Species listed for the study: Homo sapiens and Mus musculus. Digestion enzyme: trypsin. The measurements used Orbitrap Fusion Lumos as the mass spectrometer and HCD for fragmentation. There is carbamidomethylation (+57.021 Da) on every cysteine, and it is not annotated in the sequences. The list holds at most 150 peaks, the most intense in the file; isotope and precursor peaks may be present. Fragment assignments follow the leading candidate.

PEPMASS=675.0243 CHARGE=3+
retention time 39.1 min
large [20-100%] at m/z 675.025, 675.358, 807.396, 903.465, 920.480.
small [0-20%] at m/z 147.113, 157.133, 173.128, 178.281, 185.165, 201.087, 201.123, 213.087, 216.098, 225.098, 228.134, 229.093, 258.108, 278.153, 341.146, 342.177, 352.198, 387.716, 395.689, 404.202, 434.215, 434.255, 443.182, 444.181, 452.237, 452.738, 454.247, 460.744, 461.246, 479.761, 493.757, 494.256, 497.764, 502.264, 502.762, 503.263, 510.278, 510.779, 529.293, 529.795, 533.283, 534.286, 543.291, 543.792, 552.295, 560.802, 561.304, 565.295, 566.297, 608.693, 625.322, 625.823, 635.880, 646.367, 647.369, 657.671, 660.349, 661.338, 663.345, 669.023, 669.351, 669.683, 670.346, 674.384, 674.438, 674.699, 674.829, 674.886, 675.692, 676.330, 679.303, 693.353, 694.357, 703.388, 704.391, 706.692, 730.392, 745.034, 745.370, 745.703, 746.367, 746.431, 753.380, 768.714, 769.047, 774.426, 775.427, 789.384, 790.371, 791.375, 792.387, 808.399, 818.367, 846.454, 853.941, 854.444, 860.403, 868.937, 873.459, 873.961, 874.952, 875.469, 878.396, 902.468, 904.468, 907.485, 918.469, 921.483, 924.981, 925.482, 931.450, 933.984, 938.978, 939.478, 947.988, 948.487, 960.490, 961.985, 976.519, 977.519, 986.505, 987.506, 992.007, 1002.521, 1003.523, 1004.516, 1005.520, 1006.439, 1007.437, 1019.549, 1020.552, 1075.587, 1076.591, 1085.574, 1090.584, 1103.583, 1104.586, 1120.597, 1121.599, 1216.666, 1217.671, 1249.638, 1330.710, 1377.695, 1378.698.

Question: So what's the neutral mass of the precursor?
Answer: The expression (m/z − 1.00728) × 3 evaluates to 2022.051 Da.

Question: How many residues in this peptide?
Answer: Residue count: 17.

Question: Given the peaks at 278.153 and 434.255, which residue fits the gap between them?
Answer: The gap comes to 156.102. The residue that fits is arginine (R), residue mass 156.101.

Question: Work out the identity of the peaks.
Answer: y1 at 147.113; y2 at 278.153; y3 at 434.255; y4 at 565.295; y5 at 693.353; y6 at 807.396; y6^2 at 404.202; y7 at 920.480; y7^2 at 460.744; y8 at 1019.549; y8^2 at 510.278; y9 at 1120.597; y9^2 at 560.802; y10 at 1249.638; y10^2 at 625.322; y12 at 1377.695; y16^2 at 933.984; b3 at 434.215; b4 at 533.283; b5 at 646.367; b6 at 703.388; b6^2 at 352.198; b7 at 774.426; b7^2 at 387.716; b8 at 903.465; b8^2 at 452.237; b9 at 1004.516; b9^2 at 502.762; b10 at 1103.583; b10^2 at 552.295; b11 at 1216.666; b12 at 1330.710; b15^2 at 873.459; b16^2 at 938.978; y6-NH3 at 790.371; y6-NH3^2 at 395.689; y8-NH3 at 1002.521; y16-H2O^2 at 924.981; b9-H2O at 986.505; b9-H2O^2 at 493.757; b10-H2O at 1085.574; b10-H2O^2 at 543.291; a7 at 746.431; a8 at 875.469; a9 at 976.519; a10 at 1075.587; prec-H2O^3 at 669.023; prec-NH3^3 at 669.351; prec^3 at 675.025; internal TV-CO at 173.128; internal AE at 201.087; internal TV at 201.123; internal LN at 228.134; internal GAE at 258.108; b8^2 13C at 452.738; y7^2 13C at 461.246; b9-H2O^2 13C at 494.256; b9^2 13C at 503.263; y8^2 13C at 510.779; b4 13C at 534.286; b10-H2O^2 13C at 543.792; y9^2 13C at 561.304; y4 13C at 566.297; y10^2 13C at 625.823; b5 13C at 647.369; prec-NH3^3 13C at 669.683; prec^3 13C at 675.358; prec^3 13C2 at 675.692; y5 13C at 694.357; b6 13C at 704.391; b7 13C at 775.427; y6-NH3 13C at 791.375; y6 13C at 808.399; b15^2 13C at 873.961; b8 13C at 904.468; y7 13C at 921.483; y16-H2O^2 13C at 925.482; b16^2 13C at 939.478; a9 13C at 977.519; b9-H2O 13C at 987.506; y8-NH3 13C at 1003.523; b9 13C at 1005.520; y8 13C at 1020.552; a10 13C at 1076.591; b10 13C at 1104.586; y9 13C at 1121.599; b11 13C at 1217.671; y12 13C at 1378.698

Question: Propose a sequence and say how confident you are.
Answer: RYNVLGAETVLNQMRMK
Posterior probability: 99%